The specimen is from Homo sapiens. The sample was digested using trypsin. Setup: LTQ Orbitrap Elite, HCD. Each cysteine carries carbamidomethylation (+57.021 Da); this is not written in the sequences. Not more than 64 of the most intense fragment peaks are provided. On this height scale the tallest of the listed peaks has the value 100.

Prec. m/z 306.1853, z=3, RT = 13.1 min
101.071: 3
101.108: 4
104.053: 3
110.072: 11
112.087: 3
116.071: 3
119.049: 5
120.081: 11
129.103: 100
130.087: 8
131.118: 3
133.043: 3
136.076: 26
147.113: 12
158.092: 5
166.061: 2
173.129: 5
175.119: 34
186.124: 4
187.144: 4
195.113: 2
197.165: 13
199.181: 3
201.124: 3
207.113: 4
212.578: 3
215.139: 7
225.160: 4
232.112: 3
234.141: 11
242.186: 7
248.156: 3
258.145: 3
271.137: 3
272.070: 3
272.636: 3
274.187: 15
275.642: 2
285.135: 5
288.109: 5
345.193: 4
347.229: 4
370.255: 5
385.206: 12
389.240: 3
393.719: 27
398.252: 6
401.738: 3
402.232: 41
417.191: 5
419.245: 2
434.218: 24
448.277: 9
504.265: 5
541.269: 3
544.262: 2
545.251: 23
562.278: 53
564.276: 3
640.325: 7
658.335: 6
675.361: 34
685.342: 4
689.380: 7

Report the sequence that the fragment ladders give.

Neutral precursor mass: 915.534 Da, from m/z 306.1853 at charge 3+.

The y-ion series, read from the C-terminus, with a start of 19.018 (water plus a proton):
y1 175.119: +156.101 = R
y2 274.187: +99.068 = V
y3 434.218: +160.031 = C(+57.02)
y4 562.278: +128.060 = Q
y5 675.361: +113.083 = L/I
The last y ion falls 241.18 short of MH+, which corresponds to maybe K + L/I; order not shown

So far the sequence reads [241.18]LQCVR, with masses in place of the unread parts. I and L are not distinguished.

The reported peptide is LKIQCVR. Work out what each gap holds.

LK accounts for the 241.18 gap (calc. 241.179).
Its calculated mass is 915.532 Da, and the precursor gives 915.534.

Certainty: very strong
Ion assignments: 101.071: immonium Q, 101.108: immonium K, 112.087: immonium R-NH3, 133.043: immonium C(cam), 158.092: y1-NH3, 175.119: y1, 225.160: b2-NH3, 242.186: b2, 274.187: y2, 393.719: y6-NH3²⁺, 402.232: y6²⁺, 417.191: y3-NH3, 434.218: y3, 545.251: y4-NH3, 562.278: y4, 658.335: y5-NH3, 675.361: y5